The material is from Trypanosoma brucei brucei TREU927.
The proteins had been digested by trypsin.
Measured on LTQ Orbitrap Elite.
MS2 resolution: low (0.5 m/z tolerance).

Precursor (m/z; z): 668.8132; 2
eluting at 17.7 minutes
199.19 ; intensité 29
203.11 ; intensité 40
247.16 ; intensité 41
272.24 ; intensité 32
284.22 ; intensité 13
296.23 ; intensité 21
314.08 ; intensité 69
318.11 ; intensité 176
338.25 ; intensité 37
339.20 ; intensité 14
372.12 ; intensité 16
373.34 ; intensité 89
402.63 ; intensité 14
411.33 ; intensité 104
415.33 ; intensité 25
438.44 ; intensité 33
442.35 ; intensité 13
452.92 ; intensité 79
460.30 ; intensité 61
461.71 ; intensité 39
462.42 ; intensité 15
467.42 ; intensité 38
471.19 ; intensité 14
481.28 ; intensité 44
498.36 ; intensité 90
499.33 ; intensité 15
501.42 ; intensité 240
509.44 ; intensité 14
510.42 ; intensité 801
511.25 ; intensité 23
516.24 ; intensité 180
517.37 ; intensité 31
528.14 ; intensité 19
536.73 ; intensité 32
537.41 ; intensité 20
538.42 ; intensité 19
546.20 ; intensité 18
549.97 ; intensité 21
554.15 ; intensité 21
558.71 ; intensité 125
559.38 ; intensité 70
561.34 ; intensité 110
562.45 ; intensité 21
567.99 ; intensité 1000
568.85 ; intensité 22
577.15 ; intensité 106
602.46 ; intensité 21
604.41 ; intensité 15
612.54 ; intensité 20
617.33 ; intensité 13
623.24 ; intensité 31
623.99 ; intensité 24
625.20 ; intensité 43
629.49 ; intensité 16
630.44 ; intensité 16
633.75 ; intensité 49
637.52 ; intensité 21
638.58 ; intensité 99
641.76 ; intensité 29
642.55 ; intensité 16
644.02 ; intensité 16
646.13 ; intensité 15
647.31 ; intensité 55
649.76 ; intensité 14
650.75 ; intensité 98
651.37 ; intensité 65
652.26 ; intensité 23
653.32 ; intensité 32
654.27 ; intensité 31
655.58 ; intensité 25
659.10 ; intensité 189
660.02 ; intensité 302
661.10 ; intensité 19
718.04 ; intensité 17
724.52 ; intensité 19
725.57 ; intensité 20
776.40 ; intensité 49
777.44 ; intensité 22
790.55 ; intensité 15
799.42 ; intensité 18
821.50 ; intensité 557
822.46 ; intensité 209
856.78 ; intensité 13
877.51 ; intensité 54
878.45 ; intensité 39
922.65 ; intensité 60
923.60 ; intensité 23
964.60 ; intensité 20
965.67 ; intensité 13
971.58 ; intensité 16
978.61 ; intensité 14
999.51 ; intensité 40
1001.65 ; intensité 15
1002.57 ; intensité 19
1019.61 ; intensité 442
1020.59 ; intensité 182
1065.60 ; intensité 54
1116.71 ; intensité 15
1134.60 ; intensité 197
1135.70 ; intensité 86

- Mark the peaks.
  272.24 y(2), 373.34 y(3), 460.30 y(4), 561.34 y(5), 821.50 y(7), 411.33 y(7)++, 922.65 y(8), 1019.61 y(9), 510.42 y(9)++, 1134.60 y(10), 567.99 y(10)++, 203.11 b(2), 318.11 b(3), 415.33 b(4), 516.24 b(5), 776.40 b(7), 877.51 b(8), 964.60 b(9), 1065.60 b(10), 501.42 y(9)-H2O++, 498.36 b(5)-H2O, 660.02 parent-H2O++, 499.33 b(5)-H2O M+1, 517.37 b(5) M+1, 562.45 y(5) M+1, 777.44 b(7) M+1, 822.46 y(7) M+1, 923.60 y(8) M+1, 965.67 b(9) M+1, 1020.59 y(9) M+1, 1135.70 y(10) M+1

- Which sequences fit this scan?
  AMDPTPYTSTPR
Estimated probability: 99%